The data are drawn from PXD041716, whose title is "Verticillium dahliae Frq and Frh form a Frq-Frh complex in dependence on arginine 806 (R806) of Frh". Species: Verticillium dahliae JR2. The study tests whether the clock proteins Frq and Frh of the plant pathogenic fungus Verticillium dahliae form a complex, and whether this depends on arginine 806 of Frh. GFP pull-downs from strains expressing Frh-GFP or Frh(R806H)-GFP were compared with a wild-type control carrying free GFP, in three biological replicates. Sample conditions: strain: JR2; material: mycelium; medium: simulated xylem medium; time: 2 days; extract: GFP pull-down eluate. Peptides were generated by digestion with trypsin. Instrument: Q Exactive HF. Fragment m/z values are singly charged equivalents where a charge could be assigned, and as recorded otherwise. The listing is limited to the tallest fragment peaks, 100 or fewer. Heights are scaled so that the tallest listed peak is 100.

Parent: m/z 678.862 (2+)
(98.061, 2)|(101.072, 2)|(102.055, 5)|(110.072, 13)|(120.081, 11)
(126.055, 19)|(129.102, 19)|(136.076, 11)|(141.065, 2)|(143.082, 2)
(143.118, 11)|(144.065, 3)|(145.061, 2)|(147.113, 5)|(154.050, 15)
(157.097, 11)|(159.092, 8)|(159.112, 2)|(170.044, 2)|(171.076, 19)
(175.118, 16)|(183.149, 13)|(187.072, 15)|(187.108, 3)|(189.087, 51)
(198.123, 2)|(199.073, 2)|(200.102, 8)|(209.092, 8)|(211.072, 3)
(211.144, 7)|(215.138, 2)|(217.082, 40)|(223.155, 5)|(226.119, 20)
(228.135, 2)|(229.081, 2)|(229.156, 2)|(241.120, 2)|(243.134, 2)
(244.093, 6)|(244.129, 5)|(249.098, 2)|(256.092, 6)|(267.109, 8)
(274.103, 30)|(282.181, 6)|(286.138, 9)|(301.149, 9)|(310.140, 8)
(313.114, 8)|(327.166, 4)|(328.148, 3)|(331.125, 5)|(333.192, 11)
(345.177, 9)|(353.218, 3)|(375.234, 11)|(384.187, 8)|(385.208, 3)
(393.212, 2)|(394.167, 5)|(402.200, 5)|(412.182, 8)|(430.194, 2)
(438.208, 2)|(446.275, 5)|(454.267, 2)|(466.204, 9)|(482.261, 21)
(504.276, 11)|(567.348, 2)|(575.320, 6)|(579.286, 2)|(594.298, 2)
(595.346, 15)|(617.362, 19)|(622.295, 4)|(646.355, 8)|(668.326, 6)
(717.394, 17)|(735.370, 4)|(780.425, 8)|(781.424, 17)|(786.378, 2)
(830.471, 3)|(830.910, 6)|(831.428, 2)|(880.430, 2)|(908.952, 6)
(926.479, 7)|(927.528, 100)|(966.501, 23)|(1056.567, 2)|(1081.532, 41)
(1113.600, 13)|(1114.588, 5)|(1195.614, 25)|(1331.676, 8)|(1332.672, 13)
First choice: GSVGEPIAAEIWK
Conf.: very high
Other possibilities: n/a
Theoretical neutral mass: 1355.7085 Da
Explained intensity: 32%
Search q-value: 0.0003
Source protein: Acetyl-coenzyme A synthetase (BJF96_g449, A0A444S1H1)
Protein positions: 399-411
Cleavage: one end was not made by the enzyme
Residues whose order the peaks leave open: G1-S2
Marked peaks:
147.113	y1
333.192	y2
446.275	y3
575.320	y4
646.355	y5
717.394	y6
830.471	y7
927.528	y8
1056.567	y9
1113.600	y10
145.061	b2
244.129	b3
301.149	b4
430.194	b5
129.102	y1-H2O
226.119	b3-H2O
412.182	b5-H2O
402.200	a5
282.181	int PIA
286.138	int VGE
353.218	int PIAA
385.208	int IAAE
482.261	int PIAAE
595.346	int PIAAEI
102.055	immonium E
159.092	immonium W